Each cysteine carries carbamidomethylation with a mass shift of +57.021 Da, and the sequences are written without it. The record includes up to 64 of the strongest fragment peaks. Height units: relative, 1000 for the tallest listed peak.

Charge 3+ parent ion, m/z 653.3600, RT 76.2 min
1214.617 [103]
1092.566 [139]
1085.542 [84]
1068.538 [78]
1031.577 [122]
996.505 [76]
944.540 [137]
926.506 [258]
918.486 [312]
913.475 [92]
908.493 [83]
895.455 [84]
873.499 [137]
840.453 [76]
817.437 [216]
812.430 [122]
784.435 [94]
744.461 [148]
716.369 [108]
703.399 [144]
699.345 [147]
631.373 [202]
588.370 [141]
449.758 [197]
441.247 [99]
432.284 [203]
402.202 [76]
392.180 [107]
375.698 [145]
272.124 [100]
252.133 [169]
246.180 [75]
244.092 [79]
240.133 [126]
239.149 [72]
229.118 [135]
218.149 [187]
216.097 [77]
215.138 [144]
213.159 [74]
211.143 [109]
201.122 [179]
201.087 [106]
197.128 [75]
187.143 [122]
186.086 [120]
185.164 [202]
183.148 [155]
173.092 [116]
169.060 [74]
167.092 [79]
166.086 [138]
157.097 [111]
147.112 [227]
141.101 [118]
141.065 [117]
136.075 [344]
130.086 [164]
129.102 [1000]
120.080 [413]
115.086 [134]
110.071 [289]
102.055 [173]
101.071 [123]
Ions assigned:
ion	m/z
immonium Q	101.071
immonium E	102.055
y1-18	129.102
y1-17	130.086
y1	147.112
b2-17	169.060
b2	186.086
y2	246.180
y5	631.373
b6	699.345
y6	744.461
b7	812.430
y7	873.499
b8-18	895.455
b8	913.475
y8	944.540
b9-18	996.505
b10-17	1068.538
b10	1085.542
b11	1214.617
Suggested sequence: ANEIRDLTTAEIEQKVK
Confidence in the match: good, 90%
Lower-ranked matches: nothing close
Modifications: none
Theoretical neutral mass: 1957.0480 Da
Precursor error: +5.2 ppm
Bonds covered: 10 of 16
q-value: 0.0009
Protein match: Large ribosomal subunit protein uL29 (rpmC, P12873)
Location: 3-19
Protein's organism: Bacillus subtilis
Observed mass: 1957.058 Da
Order not shown by the fragments: A1-N2, E3-D6, E13-K15

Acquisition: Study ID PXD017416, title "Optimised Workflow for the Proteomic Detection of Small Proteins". Species: Bacillus subtilis subsp. subtilis str. 168. Experimental condition: strain: 168 trp+; material: cells (intracellular proteins); extract: Lys-C digest; method: Q Exactive, HCD. Fragmentation | HCD.